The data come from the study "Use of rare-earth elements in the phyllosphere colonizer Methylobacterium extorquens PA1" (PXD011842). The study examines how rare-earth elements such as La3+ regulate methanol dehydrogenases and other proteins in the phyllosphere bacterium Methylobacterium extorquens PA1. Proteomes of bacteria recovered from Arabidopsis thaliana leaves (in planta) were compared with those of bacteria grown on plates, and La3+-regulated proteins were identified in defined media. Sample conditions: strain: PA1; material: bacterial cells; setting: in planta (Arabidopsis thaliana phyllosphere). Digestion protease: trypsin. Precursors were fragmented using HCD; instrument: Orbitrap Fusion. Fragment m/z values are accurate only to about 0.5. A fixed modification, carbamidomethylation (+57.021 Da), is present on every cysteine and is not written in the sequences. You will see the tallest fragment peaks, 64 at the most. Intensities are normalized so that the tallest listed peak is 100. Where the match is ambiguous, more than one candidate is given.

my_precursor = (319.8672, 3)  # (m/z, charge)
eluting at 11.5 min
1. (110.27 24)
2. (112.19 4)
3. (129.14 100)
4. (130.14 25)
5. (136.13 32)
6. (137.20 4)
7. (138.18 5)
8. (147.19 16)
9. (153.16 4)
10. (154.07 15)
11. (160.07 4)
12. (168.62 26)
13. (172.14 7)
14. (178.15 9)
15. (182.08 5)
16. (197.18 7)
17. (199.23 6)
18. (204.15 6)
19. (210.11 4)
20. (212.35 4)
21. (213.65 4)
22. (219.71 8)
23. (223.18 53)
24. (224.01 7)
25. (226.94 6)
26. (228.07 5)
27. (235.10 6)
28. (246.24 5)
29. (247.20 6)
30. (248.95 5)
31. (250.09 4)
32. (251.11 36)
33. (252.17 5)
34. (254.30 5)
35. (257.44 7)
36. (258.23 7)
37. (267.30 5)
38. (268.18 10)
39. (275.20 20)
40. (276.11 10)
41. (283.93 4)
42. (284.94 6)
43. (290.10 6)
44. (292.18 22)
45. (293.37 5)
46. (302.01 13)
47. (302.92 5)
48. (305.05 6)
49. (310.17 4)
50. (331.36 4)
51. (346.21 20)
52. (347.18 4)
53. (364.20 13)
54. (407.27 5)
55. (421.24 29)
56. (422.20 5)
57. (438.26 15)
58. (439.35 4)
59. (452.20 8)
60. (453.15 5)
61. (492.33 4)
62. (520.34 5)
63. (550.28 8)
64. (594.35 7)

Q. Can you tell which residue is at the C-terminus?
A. Lysine, i.e. K.

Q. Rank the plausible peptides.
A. HLIGVYKK [near certain]

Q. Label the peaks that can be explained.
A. 129.14 [y_1-H2O+], 223.18 [a_2+], 251.11 [b_2+], 136.13 [Y immonium], 421.24 [b_4+], 275.20 [y_2+], 346.21 [b_3-H2O+], 147.19 [y_1+], 438.26 [y_3+], 364.20 [b_3+], 219.71 [y_3++], 594.35 [y_5+], 422.20 [b_4+ M+1], 520.34 [b_5+], 439.35 [y_3+ M+1]

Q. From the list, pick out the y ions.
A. y1, y2, y3 and y5.

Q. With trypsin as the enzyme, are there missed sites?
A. 1, on the C-terminal side of K7.

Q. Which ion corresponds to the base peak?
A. The ion observed at m/z 129.14 is y_1-H2O+. It represents the last residue (K), charge 1+ after loss of water.